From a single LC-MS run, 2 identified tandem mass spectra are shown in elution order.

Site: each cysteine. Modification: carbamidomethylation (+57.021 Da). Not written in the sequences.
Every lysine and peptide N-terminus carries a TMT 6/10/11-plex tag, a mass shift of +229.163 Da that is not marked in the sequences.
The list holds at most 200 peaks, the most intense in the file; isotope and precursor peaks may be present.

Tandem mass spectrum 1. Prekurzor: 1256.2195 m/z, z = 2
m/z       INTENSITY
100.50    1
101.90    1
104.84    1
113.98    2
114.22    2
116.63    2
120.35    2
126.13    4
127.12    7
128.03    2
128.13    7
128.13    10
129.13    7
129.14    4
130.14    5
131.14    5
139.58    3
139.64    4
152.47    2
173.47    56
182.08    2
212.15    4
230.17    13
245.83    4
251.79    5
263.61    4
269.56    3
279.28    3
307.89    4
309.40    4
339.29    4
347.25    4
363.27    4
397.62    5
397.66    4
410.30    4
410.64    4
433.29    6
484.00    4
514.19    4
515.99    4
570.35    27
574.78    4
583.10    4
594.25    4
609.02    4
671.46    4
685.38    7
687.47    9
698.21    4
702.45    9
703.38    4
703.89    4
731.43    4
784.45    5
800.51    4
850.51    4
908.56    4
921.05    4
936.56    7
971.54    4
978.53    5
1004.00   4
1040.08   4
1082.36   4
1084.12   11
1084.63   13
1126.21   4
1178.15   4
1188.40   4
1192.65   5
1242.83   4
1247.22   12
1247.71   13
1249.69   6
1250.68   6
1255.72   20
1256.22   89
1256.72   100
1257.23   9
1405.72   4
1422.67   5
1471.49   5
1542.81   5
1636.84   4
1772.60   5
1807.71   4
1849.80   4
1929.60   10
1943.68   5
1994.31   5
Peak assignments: 433.29 [y2 +GK] | 570.35 [y3 +H] | 685.38 [y4 +D] | 784.45 [y5 +V] | 978.53 [y7 +GH] | 1192.65 [y9 +TI] | 1249.69 [y10 +G] | 1084.12 [y16 2+] | 702.45 [b2 +DK] | 936.56 [b4 +PH] | 971.54 [b14 2+] | 1040.08 [b15 2+ +H] | 908.56 [a4] | 1247.22 [p-H2O 2+] | 1256.22 [p 2+] | 230.17 [intact tag] | 126.13 [reporter] | 127.12 [reporter] | 128.13 [reporter] | 128.13 [reporter] | 129.13 [reporter] | 129.14 [reporter] | 130.14 [reporter] | 131.14 [reporter] | 1084.63 [y16 2+ iso1] | 1256.72 [p 2+ iso1] | 1257.23 [p 2+ iso2]
Sequence: DKPHVNIGTIGHVDHGK
Assignment confidence: 99%
Modified residues: only the fixed ones | Precursor mass error: -3.3 ppm | Explained intensity: 54% | Bond coverage: 10 of 16

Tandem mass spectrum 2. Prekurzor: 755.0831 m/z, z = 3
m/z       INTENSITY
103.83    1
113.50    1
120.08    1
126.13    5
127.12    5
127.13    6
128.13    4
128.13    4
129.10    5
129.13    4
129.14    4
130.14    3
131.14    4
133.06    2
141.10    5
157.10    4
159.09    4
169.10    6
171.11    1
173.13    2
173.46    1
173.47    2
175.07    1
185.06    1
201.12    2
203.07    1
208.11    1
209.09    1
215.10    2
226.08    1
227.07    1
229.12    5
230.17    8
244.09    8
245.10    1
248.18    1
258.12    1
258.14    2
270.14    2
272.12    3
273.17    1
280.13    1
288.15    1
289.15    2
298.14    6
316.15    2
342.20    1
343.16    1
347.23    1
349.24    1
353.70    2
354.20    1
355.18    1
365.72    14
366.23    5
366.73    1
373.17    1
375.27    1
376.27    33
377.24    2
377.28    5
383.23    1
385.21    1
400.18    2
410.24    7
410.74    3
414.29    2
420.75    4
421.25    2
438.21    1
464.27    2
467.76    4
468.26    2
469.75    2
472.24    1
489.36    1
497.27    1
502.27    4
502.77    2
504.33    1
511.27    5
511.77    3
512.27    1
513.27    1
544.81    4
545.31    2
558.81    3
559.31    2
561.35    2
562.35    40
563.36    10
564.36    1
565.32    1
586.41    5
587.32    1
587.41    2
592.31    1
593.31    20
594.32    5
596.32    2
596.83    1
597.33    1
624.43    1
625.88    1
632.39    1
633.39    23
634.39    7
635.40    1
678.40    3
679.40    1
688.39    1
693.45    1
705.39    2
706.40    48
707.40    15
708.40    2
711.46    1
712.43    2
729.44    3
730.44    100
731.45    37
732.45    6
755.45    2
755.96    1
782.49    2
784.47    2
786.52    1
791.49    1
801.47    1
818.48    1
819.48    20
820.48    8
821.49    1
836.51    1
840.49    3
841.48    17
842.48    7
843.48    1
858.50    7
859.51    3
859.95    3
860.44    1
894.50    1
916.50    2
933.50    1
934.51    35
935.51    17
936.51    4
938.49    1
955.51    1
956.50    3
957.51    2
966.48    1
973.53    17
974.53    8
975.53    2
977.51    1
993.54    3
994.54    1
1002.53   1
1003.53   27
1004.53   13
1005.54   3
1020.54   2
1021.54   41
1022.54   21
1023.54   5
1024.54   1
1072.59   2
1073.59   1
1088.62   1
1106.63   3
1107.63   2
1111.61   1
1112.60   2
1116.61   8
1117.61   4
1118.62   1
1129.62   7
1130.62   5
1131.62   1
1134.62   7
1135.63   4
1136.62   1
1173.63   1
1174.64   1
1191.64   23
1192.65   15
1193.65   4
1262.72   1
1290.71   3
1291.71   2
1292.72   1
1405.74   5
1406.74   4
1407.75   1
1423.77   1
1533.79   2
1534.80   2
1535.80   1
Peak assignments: 376.27 [y1 +K] | 562.35 [y2 +W] | 633.39 [y3 +A] | 730.44 [y4 +P] | 365.72 [y4 2+] | 858.50 [y5 +Q] | 973.53 [y6 +D] | 1072.59 [y7 +V] | 1129.62 [y8 +G] | 565.32 [y8 2+] | 377.24 [b1 +F] | 464.27 [b2 +S] | 593.31 [b3 +E] | 706.40 [b4 +I] | 819.48 [b5 +L] | 934.51 [b6 +D] | 1021.54 [b7 +S] | 1134.62 [b8 +I] | 1191.64 [b9 +G] | 1290.71 [b10 +V] | 1405.74 [b11 +D] | 1533.79 [b12 +Q] | 273.17 [y2-NH3 2+] | 712.43 [y4-H2O] | 841.48 [y5-NH3] | 955.51 [y6-H2O] | 956.50 [y6-NH3] | 1111.61 [y8-H2O] | 1112.60 [y8-NH3] | 688.39 [b4-H2O] | 801.47 [b5-H2O] | 916.50 [b6-H2O] | 1003.53 [b7-H2O] | 1116.61 [b8-H2O] | 1173.63 [b9-H2O] | 349.24 [a1] | 678.40 [a4] | 791.49 [a5] | 993.54 [a7] | 1106.63 [a8] | 1262.72 [a10] | 129.10 [internal GV-CO] | 141.10 [internal PA-CO] | 157.10 [internal GV] | 169.10 [internal PA] | 171.11 [internal IG] | 173.13 [internal SI-CO] | 175.07 [internal DS-CO] | 185.06 [internal DS-H2O] | 201.12 [internal SI] | 203.07 [internal DS] | 215.10 [internal VD] | 229.12 [internal LD] | 244.09 [internal DQ] | 258.12 [internal AW] | 258.14 [internal SIG] | 272.12 [internal GVD] | 298.14 [internal LDS-H2O] | 316.15 [internal LDS] | 342.20 [internal ILD] | 343.16 [internal VDQ] | 355.18 [internal PAW] | 373.17 [internal DSIG] | 385.21 [internal IGVD] | 400.18 [internal GVDQ] | 120.08 [imm. F] | 159.09 [imm. W] | 230.17 [intact tag] | 126.13 [reporter] | 127.12 [reporter] | 127.13 [reporter] | 128.13 [reporter] | 128.13 [reporter] | 129.13 [reporter] | 129.14 [reporter] | 130.14 [reporter] | 131.14 [reporter] | 245.10 [internal DQ iso1] | 366.23 [y4 2+ iso1] | 366.73 [y4 2+ iso2] | 377.28 [y1 iso1] | 563.36 [y2 iso1] | 564.36 [y2 iso2] | 594.32 [b3 iso1] | 634.39 [y3 iso1] | 679.40 [a4 iso1] | 707.40 [b4 iso1] | 708.40 [b4 iso2] | 731.45 [y4 iso1] | 732.45 [y4 iso2] | 820.48 [b5 iso1] | 821.49 [b5 iso2] | 842.48 [y5-NH3 iso1] | 843.48 [y5-NH3 iso2] | 935.51 [b6 iso1] | 936.51 [b6 iso2] | 957.51 [y6-NH3 iso1] | 974.53 [y6 iso1] | 975.53 [y6 iso2] | 994.54 [a7 iso1] | 1004.53 [b7-H2O iso1] | 1005.54 [b7-H2O iso2] | 1022.54 [b7 iso1] | 1023.54 [b7 iso2] | 1024.54 [b7 iso3] | 1073.59 [y7 iso1] | 1107.63 [a8 iso1] | 1117.61 [b8-H2O iso1] | 1118.62 [b8-H2O iso2] | 1130.62 [y8 iso1] | 1131.62 [y8 iso2] | 1135.63 [b8 iso1] | 1136.62 [b8 iso2] | 1174.64 [b9-H2O iso1] | 1192.65 [b9 iso1] | 1193.65 [b9 iso2] | 1291.71 [b10 iso1] | 1292.72 [b10 iso2] | 1406.74 [b11 iso1] | 1407.75 [b11 iso2] | 1534.80 [b12 iso1] | 1535.80 [b12 iso2]
Sequence: FSEILDSIGVDQPAWK
Assignment confidence: 99%
Modified residues: only the fixed ones | Precursor mass error: -1.2 ppm | Explained intensity: 87% | Bond coverage: 15 of 15

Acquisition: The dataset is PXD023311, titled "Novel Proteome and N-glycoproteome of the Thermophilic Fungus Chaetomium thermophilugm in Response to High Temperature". This one is from Thermochaetoides thermophila. Recorded for this sample: strain: CGMCC 3.17990; material: mycelium; medium: CCM medium; time: 3 days growth; temperature: 30, 50 and 55 °C mixed in one TMT set; fraction: 10. The proteins were cleaved with trypsin. The spectra come from Q Exactive Plus, and fragmentation was by HCD.